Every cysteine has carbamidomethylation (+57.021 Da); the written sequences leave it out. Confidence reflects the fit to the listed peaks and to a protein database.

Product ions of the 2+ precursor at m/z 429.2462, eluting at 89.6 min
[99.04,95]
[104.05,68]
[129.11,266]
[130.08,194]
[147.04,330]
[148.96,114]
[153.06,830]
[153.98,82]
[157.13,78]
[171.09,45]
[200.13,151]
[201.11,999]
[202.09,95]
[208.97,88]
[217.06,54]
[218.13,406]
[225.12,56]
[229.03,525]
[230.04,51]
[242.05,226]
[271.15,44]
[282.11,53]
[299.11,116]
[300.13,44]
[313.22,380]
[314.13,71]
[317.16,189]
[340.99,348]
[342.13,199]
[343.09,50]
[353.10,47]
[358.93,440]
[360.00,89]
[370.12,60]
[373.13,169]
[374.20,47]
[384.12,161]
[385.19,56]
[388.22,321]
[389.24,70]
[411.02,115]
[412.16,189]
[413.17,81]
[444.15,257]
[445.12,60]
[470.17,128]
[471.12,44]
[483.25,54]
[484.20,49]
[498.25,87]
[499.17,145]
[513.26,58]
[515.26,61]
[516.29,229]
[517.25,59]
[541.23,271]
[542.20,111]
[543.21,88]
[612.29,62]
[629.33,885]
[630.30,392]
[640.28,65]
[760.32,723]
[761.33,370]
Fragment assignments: [(147.04, "y1"), (218.13, "y2"), (317.16, "y3"), (388.22, "y4"), (516.29, "y5"), (629.33, "y6"), (760.32, "y7"), (229.03, "b2"), (342.13, "b3"), (470.17, "b4"), (541.23, "b5"), (640.28, "b6"), (129.11, "y1-H2O"), (200.13, "y2-H2O"), (299.11, "y3-H2O"), (498.25, "y5-H2O"), (201.11, "a2"), (513.26, "a5"), (104.05, "imm M"), (389.24, "y4 iso1"), (471.12, "b4 iso1"), (517.25, "y5 iso1"), (542.20, "b5 iso1"), (630.30, "y6 iso1"), (761.33, "y7 iso1")]
Top candidate: PMLQAVAK - good, 90%
Modified residues: none
Calculated mass: 856.4841 Da
Mass error: -7.2 ppm
Matched intensity: 57%
Bond coverage: 7 of 7
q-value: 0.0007
From protein: Myosin light chain 6B (MYL6B, P14649)
Peptide ends: one end was not made by the enzyme

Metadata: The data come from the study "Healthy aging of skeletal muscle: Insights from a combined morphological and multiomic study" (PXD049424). The sample under study is from Homo sapiens. Experimental condition: material: skeletal muscle biopsy; clinical group: healthy (no neuromuscular disorder); extract: whole tissue protein lysate, tryptic digest. Enzyme: trypsin. Tandem mass spectra were obtained on Orbitrap Fusion Lumos by means of HCD fragmentation. MS2 resolution: low (0.5 m/z tolerance).